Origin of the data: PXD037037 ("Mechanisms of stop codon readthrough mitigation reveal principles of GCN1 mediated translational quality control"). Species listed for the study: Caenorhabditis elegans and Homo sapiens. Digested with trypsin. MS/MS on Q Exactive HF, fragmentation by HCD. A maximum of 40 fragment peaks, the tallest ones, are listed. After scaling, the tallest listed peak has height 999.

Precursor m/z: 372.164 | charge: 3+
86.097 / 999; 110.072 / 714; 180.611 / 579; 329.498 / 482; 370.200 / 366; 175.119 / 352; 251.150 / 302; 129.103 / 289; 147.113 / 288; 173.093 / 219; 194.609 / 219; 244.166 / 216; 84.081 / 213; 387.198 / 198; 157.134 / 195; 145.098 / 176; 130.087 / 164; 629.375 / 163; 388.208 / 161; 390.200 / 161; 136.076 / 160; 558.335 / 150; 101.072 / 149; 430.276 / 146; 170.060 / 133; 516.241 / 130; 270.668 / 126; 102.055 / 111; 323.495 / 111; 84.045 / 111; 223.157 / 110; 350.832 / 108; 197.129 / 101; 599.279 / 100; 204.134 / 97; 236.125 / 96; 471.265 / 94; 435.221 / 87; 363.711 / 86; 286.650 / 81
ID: HLHM(ox)EM(ox)ER
Confidence in the match: 90%
Bonds covered: 3 of 7 | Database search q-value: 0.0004 | From protein: Large ribosomal subunit protein uL6 (rpl-9, Q95Y90) | Position in protein: 40-47 | Neutral mass: 1113.470 Da
Annotation: 84.045 = immonium E-H2O, 86.097 = immonium L/I, 102.055 = immonium E, 110.072 = immonium H, 175.119 = y1, 194.609 = b3++, 223.157 = a2, 251.150 = b2, 350.832 = p-CH4SO+++, 370.200 = b3-H2O, 387.198 = y3-CH4SO, 388.208 = b3, 516.241 = y4-CH4SO